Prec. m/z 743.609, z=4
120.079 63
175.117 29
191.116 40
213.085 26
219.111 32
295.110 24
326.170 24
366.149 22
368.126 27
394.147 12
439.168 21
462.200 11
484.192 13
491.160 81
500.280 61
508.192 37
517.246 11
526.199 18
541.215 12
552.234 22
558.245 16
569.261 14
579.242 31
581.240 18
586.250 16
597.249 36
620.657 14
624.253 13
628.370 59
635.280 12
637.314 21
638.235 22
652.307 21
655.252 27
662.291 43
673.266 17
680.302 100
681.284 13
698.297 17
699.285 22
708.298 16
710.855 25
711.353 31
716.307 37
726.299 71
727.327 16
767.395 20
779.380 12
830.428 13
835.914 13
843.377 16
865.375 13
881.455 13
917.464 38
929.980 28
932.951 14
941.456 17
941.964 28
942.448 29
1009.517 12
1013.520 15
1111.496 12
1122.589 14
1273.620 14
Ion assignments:
175.117	y1
500.280	y4
628.370	y5
830.428	y7
917.464	y8
1273.620	y12
637.314	y12++
710.855	y13++
767.395	y14++
941.964	y17++
219.111	b2
843.377	b8
1013.520	y9-NH3
932.951	y17-H2O++
579.242	b6-H2O
680.302	b7-CH4SO
726.299	b7-H2O
191.116	a2
326.170	PID internal
368.126	GYM(ox) internal
120.079	immonium F
711.353	y13++ iso1
Peptide matches:
* FASAGYM(ox)VFVPDILFGDAISSDKPIDR and an aluminium ion in place of three protons (+23.958 Da), position not fixed by the fragments (prob. 40%)
* something unlisted (prob. 60%)
Neutral mass: 2970.407 Da

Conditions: The sample: organism: Saccharomyces cerevisiae. enzyme=trypsin. These are HCD spectra.